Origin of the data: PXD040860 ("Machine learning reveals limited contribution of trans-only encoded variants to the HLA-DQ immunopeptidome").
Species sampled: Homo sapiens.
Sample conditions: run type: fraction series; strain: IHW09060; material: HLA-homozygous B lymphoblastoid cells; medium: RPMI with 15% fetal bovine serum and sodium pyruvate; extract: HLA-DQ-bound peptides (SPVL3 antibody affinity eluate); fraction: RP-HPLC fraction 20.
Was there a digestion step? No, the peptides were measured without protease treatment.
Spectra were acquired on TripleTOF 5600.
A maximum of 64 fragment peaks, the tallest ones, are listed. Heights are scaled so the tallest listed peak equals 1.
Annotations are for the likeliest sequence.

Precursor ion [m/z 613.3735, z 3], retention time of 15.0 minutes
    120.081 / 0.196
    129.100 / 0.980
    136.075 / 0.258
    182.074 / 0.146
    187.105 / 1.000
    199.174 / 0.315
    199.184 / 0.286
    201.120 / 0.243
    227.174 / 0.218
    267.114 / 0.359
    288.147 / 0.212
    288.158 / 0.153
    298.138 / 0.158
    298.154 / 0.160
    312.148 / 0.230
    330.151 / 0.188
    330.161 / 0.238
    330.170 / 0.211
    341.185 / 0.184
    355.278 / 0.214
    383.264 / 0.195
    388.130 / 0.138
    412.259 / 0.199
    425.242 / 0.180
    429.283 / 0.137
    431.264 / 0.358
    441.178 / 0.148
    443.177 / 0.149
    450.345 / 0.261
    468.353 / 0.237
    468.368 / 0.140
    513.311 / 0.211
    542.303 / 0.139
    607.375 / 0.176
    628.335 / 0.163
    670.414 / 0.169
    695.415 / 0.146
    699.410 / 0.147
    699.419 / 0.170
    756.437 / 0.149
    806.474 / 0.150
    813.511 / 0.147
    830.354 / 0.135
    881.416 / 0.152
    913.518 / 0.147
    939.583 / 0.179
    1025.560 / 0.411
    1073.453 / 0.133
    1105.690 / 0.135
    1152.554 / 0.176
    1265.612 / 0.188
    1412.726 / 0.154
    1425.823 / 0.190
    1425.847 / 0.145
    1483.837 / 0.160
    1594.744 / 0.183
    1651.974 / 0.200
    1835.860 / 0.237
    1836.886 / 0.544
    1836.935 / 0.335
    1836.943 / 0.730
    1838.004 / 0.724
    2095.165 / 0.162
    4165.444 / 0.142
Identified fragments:
187.105,y2 +PA
288.158,y3 +T
699.410,y7
1483.837,y14
806.474,y15^2 +K
227.174,b2 +II
355.278,b3 +K
468.353,b4 +L
1651.974,b15
450.345,b4-H2O
199.184,a2
607.375,parent-H2O^3
330.170,int IDT
341.185,int KDP
412.259,int PVSK
513.311,int PVSKT
Interpretation: IIKLIDTVKDPVSKTPA
Estimated confidence: 0.90
Modifications: none
Formula: C84H148N20O25
Calculated monoisotopic mass: 1837.0925 Da
Precursor error: +3.4 ppm
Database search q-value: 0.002
Precursor neutral mass: 1837.099 Da